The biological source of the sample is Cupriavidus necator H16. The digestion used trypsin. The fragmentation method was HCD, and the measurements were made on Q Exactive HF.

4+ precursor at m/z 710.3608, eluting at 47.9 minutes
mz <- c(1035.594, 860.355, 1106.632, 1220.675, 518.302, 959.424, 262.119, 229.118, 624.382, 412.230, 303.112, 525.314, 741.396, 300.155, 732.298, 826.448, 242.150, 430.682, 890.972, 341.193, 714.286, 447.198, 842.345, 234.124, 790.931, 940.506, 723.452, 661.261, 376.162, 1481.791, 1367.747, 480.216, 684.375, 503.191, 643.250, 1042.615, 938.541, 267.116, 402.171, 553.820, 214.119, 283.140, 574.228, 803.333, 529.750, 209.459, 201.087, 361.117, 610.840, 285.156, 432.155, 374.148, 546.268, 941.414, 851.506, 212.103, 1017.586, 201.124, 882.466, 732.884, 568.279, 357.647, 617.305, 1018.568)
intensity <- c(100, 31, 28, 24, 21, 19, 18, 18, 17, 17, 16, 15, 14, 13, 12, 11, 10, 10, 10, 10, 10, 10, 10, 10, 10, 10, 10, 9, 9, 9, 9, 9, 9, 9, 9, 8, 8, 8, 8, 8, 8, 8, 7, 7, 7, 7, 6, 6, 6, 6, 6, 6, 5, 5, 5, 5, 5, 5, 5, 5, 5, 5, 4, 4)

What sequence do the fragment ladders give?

Precursor at m/z 710.3608 and 4+, hence neutral mass 2837.414 Da.

The y series is read from the C-terminus and starts from water plus a proton (19.018):
y? 341.193: +322.175 = unidentified residues
y? 412.230: +71.037 = A
y? 525.314: +113.084 = L/I
y? 624.382: +99.068 = V
y? 723.452: +99.070 = V
y? 851.506: +128.054 = Q
y? 938.541: +87.035 = S
y? 1035.594: +97.053 = P
y? 1106.632: +71.038 = A
y? 1220.675: +114.043 = N
y? 1367.747: +147.072 = F
y? 1481.791: +114.044 = N
Step from the final y ion to the whole peptide (MH+): 1356.63 = unidentified residues

b series | from N-terminus | start H+ (1.007):
b? 303.112: +302.105 = unidentified residues
b? 374.148: +71.036 = A
b? 503.191: +129.043 = E
b? 574.228: +71.037 = A
b? 661.261: +87.033 = S
b? 732.298: +71.037 = A
b? 803.333: +71.035 = A
b? 860.355: +57.022 = G
b? 959.424: +99.069 = V

The complement of y 1481.791 lies 398.21 from b 959.424: unidentified residues

Sequence with mass gaps: <302.105>AEASAAGV<398.21>NFNAPSQVVLA<322.175>. L = Leu or Ile.

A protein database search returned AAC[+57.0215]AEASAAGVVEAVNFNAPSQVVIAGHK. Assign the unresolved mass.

302.105 Da is AAC[+57.0215], whose residues add up to 302.105.
398.21 Da is VEAV, whose residues add up to 398.217.
322.175 Da is GHK, whose residues add up to 322.175.
Total: 2837.413 Da calculated, 2837.414 Da from the precursor.

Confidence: high, 99%
Peak identities: internal-AE (201.087); internal-VE-CO (201.124); internal-VN (214.119); internal-VE (229.118); internal-NF-CO (234.124); internal-IAG (242.150); internal-NF (262.119); internal-NAP (283.140); internal-AVN (285.156); internal-VEA (300.155); b3 (303.112); y3 (341.193); internal-C[+57.0215]AE (361.117); b4 (374.148); internal-NFN (376.162); y4 (412.230); internal-AC[+57.0215]AE (432.155); internal-NFNA (447.198); b5 (503.191); y10^2+ (518.302); y5 (525.314); y11^2+ (553.820); b6 (574.228); y12^2+ (610.840); y6 (624.382); b7-H2O (643.250); b7 (661.261); y13^2+ (684.375); b8-H2O (714.286); y7 (723.452); b8 (732.298); y14-NH3^2+ (732.884); y14^2+ (741.396); y15^2+ (790.931); b9 (803.333); y16^2+ (826.448); b10-H2O (842.345); y8 (851.506); b10 (860.355); y17^2+ (890.972); y9 (938.541); y18^2+ (940.506); b11-H2O (941.414); b11 (959.424); y10-H2O (1017.586); y10 (1035.594); y11 (1106.632); y12 (1220.675); y13 (1367.747); y14 (1481.791)